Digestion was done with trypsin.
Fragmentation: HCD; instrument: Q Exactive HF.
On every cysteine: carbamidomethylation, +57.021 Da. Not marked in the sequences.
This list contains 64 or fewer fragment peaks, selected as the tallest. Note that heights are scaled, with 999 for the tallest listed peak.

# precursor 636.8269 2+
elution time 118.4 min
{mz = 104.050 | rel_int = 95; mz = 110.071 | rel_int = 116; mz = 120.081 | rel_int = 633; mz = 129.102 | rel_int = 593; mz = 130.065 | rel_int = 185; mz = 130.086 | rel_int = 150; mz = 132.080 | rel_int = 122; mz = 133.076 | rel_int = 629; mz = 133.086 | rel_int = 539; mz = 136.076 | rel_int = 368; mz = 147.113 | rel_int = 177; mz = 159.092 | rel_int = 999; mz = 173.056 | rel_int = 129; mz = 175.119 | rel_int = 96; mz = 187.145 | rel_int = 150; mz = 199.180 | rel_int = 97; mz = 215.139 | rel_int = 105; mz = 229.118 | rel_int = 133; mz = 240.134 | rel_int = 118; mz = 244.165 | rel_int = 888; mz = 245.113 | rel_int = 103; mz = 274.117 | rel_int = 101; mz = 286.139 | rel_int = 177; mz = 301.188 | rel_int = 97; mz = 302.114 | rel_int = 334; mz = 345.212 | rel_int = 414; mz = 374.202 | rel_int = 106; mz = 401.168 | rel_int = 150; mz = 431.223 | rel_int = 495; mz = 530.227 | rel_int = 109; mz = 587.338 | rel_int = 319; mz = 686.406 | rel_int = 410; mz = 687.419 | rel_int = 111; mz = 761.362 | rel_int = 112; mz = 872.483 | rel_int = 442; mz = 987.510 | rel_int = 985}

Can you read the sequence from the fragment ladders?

Precursor (2+) at m/z 636.8269: neutral mass 1271.639 Da.

y ladder, starting at 19.018 for water plus a proton, read from the C-terminus:
y1 147.113: +128.095 = K
y2 244.165: +97.052 = P
y3 345.212: +101.047 = T
y5 587.338: +242.126 = a gap that fits E + L/I, or K + N (order open)
y6 686.406: +99.068 = V
y7 872.483: +186.077 = W
y8 987.510: +115.027 = D
Remainder from the last y ion to MH+: 285.14 = a gap that fits E + R, or V + W (order open)

b ladder from the N-terminus, baseline proton = 1.007:
b2 173.056: +172.049 = a gap that fits D + G (order open)
b3 286.139: +113.083 = L/I
b4 401.168: +115.029 = D

Reading, N- to C-terminus: [gap 172.049]LDWV[gap 242.126]TPK (unresolved stretches are given as masses). Read L as L or I.

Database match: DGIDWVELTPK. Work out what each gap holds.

DG accounts for the 172.049 gap (calc. 172.048).
EL accounts for the 242.126 gap (calc. 242.127).
Whole peptide: calculated 1271.640 Da, measured 1271.639.

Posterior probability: 99%
Fragment assignments: y1 (147.113); y2 (244.165); y3 (345.212); y5 (587.338); y6 (686.406); y7 (872.483); y8 (987.510); b2 (173.056); b3 (286.139); b4 (401.168); y1-H2O (129.102); y1-NH3 (130.086); int LT-CO (187.145); int LT (215.139); int ID (229.118); int DW-CO (274.117); int DW (302.114); int DWVE (530.227); imm(W) (159.092)